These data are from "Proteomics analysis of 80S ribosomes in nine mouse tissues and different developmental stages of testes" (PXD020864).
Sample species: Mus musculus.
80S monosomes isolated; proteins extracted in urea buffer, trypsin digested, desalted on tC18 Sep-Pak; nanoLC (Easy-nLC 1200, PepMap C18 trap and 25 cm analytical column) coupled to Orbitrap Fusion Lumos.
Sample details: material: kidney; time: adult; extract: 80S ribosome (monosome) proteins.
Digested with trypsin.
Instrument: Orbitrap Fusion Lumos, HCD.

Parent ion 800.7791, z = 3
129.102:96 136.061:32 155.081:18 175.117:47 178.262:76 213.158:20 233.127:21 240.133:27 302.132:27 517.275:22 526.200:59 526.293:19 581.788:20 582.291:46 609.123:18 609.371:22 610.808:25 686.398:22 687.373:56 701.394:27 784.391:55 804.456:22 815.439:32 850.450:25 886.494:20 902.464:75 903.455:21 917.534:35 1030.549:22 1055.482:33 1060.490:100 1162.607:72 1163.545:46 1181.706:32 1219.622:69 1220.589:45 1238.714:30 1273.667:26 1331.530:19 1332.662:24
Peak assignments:
  175.117 y1 +R
  517.275 y4 +QVD
  687.373 y6 +AV
  815.439 y7 +Q
  902.464 y8 +S
  1162.607 y10 +PY
  581.788 y10^2
  1219.622 y11 +G
  1030.549 y20^2
  1181.706 b12
  240.133 int APA
Sequence: KVISTTKAPAAIGPYSQAVQVDR (0.90)
Elemental formula: C106H178N30O33; Precursor mass error: -0.7 ppm; Backbone bonds with an ion: 8 of 22; Precursor neutral mass: 2399.315 Da; Residues the ladder does not order: K1-I3, S4-I12, P14-Y15, A18-V19, Q20-D22